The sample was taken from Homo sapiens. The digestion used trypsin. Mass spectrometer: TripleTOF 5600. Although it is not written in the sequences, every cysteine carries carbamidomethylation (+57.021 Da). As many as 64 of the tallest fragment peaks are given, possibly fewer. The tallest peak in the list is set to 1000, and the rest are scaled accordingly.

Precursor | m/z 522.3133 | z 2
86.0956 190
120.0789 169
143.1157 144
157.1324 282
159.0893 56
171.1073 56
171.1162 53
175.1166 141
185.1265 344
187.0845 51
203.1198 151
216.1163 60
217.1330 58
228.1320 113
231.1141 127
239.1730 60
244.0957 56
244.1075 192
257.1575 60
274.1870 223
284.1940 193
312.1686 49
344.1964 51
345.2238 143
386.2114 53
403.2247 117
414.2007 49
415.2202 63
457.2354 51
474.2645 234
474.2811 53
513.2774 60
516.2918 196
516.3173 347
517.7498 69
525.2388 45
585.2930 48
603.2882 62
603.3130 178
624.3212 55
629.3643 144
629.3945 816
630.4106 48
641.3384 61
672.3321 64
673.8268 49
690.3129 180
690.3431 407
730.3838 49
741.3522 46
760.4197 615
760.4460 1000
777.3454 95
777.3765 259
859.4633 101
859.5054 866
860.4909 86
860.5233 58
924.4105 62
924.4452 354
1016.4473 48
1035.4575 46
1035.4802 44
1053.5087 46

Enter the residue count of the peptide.
9 amino acid residues.

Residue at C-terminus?
R, that is, arginine.

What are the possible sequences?
1) ALVMLLEVR | almost certain

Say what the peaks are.
760.45 = y(6)+ | 859.51 = y(7)+ | 629.39 = y(5)+ | 516.32 = y(4)+ | 185.13 = b(2)+ | 157.13 = a(2)+ | 274.19 = y(2)+ | 284.19 = b(3)+ | 86.10 = Imm-L/I | 203.12 = internal VM-CO | 175.12 = y(1)+ | 231.11 = internal VM | 403.22 = y(3)+ | 257.16 = y(2)-NH3+ | 344.20 = internal LVM